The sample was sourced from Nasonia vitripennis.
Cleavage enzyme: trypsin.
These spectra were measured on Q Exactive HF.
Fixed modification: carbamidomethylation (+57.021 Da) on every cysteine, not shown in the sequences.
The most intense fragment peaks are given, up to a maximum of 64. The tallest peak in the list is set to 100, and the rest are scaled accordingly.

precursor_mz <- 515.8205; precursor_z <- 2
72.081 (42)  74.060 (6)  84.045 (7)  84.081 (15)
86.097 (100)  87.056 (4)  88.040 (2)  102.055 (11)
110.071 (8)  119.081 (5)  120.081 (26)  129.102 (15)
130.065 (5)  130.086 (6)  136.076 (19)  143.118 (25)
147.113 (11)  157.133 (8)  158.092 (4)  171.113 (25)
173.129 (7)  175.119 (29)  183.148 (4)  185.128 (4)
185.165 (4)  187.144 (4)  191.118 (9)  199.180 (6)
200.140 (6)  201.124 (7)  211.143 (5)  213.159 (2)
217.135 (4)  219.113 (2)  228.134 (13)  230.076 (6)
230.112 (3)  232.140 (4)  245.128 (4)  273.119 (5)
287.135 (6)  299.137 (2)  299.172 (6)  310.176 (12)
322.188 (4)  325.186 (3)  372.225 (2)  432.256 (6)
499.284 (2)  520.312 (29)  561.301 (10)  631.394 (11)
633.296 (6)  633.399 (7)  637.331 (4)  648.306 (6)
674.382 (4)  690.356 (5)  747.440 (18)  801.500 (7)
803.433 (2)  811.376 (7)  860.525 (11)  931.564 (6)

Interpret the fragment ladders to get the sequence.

From precursor m/z 515.8205 and charge 2+, the neutral mass comes to 1029.626 Da.

Beginning at water plus a proton (19.018), read the y ions from the C-terminus:
y1 147.113: +128.095 = K
y2 310.176: +163.063 = Y
y4 520.312: +210.136 = a gap consistent with L/I + P
y5 633.399: +113.087 = L/I
y6 747.440: +114.041 = N
y7 860.525: +113.085 = L/I
y8 931.564: +71.039 = A
Subtract the last y ion from the whole peptide (MH+): 99.07 = V

Sequence with mass gaps: VALNL{210.136}YK. L = Leu or Ile.

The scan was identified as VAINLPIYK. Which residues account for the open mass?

210.136 = PI (calculated 210.137)
Calculated mass 1029.622 Da; observed 1029.626 Da.

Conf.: secure, 99%
Peak labels:
72.081 imm(V)
84.081 imm(K-NH3)
86.097 imm(L/I)
87.056 imm(N)
129.102 y1-H2O+
130.086 y1-NH3+
136.076 imm(Y)
143.118 a2+
147.113 y1+
157.133 int(AI-CO)
171.113 b2+
183.148 int(LP-CO)
185.128 int(AI)
200.140 int(IN-CO)
211.143 int(LP)
228.134 int(IN)
299.172 int(AIN)
310.176 y2+
325.186 int(NLP)
520.312 y4+
633.399 y5+
747.440 y6+
860.525 y7+
931.564 y8+